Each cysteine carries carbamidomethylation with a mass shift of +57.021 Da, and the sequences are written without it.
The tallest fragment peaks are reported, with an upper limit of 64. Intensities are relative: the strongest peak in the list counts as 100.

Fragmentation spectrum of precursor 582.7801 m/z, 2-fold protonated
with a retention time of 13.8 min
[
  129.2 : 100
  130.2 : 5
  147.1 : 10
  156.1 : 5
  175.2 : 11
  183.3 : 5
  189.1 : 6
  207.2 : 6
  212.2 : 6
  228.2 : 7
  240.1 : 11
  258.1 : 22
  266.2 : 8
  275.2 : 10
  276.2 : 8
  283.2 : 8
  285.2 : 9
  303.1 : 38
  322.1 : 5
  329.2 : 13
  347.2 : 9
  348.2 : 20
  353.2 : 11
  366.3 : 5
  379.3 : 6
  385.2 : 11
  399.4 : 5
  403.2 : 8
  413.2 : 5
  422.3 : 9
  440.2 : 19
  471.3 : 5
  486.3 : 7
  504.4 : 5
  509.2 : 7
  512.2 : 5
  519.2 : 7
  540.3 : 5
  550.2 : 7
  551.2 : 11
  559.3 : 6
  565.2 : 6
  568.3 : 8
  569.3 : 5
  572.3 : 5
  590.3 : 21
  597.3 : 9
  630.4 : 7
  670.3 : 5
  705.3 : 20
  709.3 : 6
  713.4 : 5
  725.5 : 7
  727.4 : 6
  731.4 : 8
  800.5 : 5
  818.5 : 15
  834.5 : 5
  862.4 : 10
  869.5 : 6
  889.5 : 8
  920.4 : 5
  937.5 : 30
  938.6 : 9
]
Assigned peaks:
303.1,y2+
440.2,y3+
568.3,y4+
705.3,y5+
353.2,y5++
818.5,y6+
889.5,y7+
175.2,b2+
347.2,b4+
597.3,b6+
725.5,b7+
862.4,b8+
285.2,y2-H2O+
550.2,y4-H2O+
551.2,y4-NH3+
258.1,b3-H2O+
329.2,b4-H2O+
147.1,a2+
834.5,a8+
Possible sequences:
1. SSTALHQHHF, 0.99
Modifications: none
Molecular formula: C51H73N17O15
Intensity explained: 36%
Cleavages seen: 7 of 9
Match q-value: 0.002
From protein: LIM domain-containing protein 1 (LIMD1, Q9UGP4)
Residues: 667-676
Neutral mass: 1163.546 Da
Cleavage: one end was not made by the enzyme

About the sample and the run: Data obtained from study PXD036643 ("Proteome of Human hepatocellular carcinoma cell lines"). Sample source (organism): Homo sapiens. Cells lysed in T-PER with sonication, FASP trypsin digestion, high-pH reversed-phase tip fractionation into six fractions; nanoLC C18 80-min gradient on Orbitrap Fusion Lumos, DDA with HCD and ion-trap MS2. Conditions of this sample: run type: fraction series; strain: HCCLM3; material: cultured cells; health: hepatocellular carcinoma; medium: DMEM with 10% fetal bovine serum; extract: whole-cell lysate tryptic peptides, high-pH reversed-phase fractionated; fraction: 3. Proteins were subjected to digestion with trypsin. Dissociation method: HCD. Low-resolution MS/MS; allow 0.5 m/z on fragment masses.